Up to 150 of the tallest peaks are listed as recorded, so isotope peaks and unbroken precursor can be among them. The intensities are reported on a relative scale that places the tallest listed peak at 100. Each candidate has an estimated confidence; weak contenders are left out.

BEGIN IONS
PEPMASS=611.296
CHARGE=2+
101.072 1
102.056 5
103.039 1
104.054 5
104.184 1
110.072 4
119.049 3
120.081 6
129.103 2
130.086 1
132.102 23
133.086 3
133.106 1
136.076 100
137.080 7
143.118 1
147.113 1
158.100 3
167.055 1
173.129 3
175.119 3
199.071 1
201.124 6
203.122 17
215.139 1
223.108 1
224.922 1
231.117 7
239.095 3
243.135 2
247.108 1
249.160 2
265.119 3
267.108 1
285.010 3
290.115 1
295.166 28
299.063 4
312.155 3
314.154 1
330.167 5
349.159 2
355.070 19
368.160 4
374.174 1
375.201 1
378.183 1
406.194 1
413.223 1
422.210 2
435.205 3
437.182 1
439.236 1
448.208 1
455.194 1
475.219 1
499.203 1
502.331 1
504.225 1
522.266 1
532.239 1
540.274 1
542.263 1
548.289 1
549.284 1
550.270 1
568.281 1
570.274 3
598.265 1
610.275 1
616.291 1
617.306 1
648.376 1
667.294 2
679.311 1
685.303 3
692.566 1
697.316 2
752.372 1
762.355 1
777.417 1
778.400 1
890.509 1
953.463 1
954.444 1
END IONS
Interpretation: MVFGYSLEYL (99%)
Modified residues: none
Elemental formula: C59H84N10O16S
Calculated monoisotopic mass: 1220.5787 Da
Backbone bonds with an ion: 7 of 9
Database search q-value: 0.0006
From protein: Activator of Hsp90 ATPase AHSA1-like N-terminal domain-containing protein (Tb10.61.3210, Q388M8)
Organism: Trypanosoma brucei
Stretches of unproven order: M1-V2, L7-E8
Ion assignments:
  136.076 imm Y
  295.166 y2
  132.102 y1
  203.122 a2
  137.080 imm Y M+1
  231.117 b2
  120.081 imm F
  201.124 internal SL
  104.054 imm M
  330.167 internal SLE
  102.056 imm E
  368.160 internal FGY
  312.155 internal SLE-H2O
  435.205 b4
  570.274 a5
  173.129 internal SL-CO
  685.303 b6
  667.294 b6-H2O
  243.135 internal LE
  455.194 internal FGYS
  215.139 internal LE-CO
  406.194 y3-H2O
  133.106 y1 M+1
  378.183 b3
  598.265 b5

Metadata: Sampled organism(s): Trypanosoma brucei. Conditions of this sample: material: cells; time: bloodstream form. Digestion: trypsin. The instrument in this experiment was Q Exactive. Where isotope peaks gave a fragment's charge, it was converted to its singly charged m/z.